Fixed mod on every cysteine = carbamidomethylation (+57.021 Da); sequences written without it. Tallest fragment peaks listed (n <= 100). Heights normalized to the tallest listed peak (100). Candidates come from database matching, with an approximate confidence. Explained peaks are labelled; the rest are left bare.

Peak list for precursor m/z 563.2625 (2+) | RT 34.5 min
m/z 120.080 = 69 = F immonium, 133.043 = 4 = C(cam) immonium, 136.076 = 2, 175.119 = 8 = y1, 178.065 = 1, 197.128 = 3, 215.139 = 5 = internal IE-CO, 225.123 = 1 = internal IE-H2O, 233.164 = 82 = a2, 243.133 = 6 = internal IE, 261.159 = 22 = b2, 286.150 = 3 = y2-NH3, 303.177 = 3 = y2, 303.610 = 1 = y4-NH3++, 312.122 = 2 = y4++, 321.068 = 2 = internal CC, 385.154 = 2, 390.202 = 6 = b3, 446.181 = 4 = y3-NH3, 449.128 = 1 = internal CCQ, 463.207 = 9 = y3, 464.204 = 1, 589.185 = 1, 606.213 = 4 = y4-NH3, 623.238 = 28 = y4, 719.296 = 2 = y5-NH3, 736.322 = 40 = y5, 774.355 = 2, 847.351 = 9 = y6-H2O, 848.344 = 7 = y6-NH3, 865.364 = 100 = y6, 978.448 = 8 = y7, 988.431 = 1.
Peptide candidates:
1. FIELCCQR | 0.99
Mods: only the fixed ones
Formula: C47H76N14O14S2
Intensity explained: 97%
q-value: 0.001
Peptide ends: one end was not made by the enzyme

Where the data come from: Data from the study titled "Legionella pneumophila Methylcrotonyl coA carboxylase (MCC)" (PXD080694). Organisms in this study: Legionella pneumophila subsp. pneumophila and Legionella pneumophila subsp. pneumophila str. Philadelphia 1. Endogenous methylcrotonyl-CoA carboxylase from Legionella pneumophila was purified by affinity chromatography and resolved by SDS-PAGE. Excised gel bands were analysed by mass spectrometry to confirm the protein components identified in the cryo-EM structure. Proteins were proteolysed with trypsin. The spectra were recorded on Orbitrap Exploris 240.